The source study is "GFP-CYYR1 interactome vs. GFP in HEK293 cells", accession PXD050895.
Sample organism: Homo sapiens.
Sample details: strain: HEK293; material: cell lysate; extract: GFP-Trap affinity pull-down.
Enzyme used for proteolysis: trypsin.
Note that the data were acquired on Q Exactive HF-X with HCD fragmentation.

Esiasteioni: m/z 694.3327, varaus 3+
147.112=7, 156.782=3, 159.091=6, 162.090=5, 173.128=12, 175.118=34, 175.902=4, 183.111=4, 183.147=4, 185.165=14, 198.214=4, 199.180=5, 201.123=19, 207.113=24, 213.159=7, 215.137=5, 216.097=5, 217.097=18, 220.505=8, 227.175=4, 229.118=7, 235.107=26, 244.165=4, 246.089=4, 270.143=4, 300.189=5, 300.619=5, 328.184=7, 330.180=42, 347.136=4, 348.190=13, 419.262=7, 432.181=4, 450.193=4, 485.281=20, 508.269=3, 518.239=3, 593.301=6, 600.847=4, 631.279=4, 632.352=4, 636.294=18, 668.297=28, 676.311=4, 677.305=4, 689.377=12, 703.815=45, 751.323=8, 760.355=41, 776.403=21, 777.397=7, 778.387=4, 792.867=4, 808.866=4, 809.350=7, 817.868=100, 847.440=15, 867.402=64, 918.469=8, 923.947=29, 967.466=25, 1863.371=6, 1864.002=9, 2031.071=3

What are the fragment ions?
175.12,y1
636.29,y6
751.32,y7
518.24,y10(2+)
668.30,y13(2+)
703.82,y14(2+)
760.36,y15(2+)
817.87,y16(2+)
867.40,y17(2+)
923.95,y18(2+)
967.47,y19(2+)
235.11,b2
348.19,b3
216.10,y4-NH3(2+)
631.28,y12-NH3(2+)
809.35,y16-NH3(2+)
217.10,b2-H2O
330.18,b3-H2O
593.30,b11-NH3(2+)
207.11,a2
173.13,int. SL-CO
183.11,int. SL-H2O
185.17,int. LV-CO
201.12,int. SL
213.16,int. LV
229.12,int. DL
300.19,int. SLV
328.18,int. LVD

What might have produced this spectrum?
FSLVDLAGNERGADTSSADR
Conf.: almost certain, 99%

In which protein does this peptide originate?
Kinesin-like protein KIF2C (KIF2C, Q99661), residues 488 to 507.